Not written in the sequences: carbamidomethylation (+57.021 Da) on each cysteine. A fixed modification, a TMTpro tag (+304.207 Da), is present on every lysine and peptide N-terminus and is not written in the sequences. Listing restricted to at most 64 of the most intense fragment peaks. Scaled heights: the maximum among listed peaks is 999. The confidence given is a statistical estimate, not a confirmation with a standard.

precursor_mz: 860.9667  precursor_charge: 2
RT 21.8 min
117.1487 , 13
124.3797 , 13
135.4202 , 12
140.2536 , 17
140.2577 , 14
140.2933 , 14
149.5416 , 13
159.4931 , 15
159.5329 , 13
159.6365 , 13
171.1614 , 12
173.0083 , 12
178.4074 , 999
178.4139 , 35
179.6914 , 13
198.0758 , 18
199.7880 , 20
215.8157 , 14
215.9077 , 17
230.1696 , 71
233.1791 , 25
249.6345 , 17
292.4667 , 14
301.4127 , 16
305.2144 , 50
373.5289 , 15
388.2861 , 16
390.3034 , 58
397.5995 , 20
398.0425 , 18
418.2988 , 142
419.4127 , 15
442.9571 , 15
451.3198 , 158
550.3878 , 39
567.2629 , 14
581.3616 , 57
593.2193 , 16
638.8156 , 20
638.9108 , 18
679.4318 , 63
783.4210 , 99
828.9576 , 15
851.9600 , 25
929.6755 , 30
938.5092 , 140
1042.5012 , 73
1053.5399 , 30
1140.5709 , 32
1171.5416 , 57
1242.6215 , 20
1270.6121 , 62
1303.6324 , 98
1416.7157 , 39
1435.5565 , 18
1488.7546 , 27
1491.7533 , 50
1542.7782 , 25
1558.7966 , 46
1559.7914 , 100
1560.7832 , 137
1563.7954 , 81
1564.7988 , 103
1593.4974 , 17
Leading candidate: IYSDGSDEVK
Confidence: 99%
Close rivals: nothing close
Theoretical neutral mass: 1719.9176 Da; Error: +0.7 ppm; Backbone bonds with an ion: 7 of 9; Protein match: Protein SGT1 homolog (SUGT1, Q9Y2Z0); Protein positions: 316-325; Taxon: Homo sapiens; Specificity: one end was not made by the enzyme; Residues whose order the peaks leave open: G5-D7
Peak annotations: cleaved tag (305.2144) | a1 (390.3034) | b1 (418.2988) | y1 (451.3198) | y2 (550.3878) | b2 (581.3616) | y3 (679.4318) | b4 (783.4210) | precursor-H2O(2+) (851.9600) | y6 (938.5092) | b7 (1042.5012) | y7 (1053.5399) | y8 (1140.5709) | b8 (1171.5416) | a9 (1242.6215) | b9 (1270.6121) | y9 (1303.6324)

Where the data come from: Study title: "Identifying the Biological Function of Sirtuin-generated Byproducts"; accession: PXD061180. Taxonomy: Homo sapiens. Sample conditions: strain: HCT116; material: cell lysate; extract: soluble fraction after 48-58 °C heat gradient; multiplexed treatments: water control, O-acetyl-ADP-ribose, ADP-ribose, nicotinamide, NAD, AMP (1 mM each). Protein cleavage by trypsin. Mass spectrometer: Orbitrap Fusion Lumos. Fragmentation method: HCD.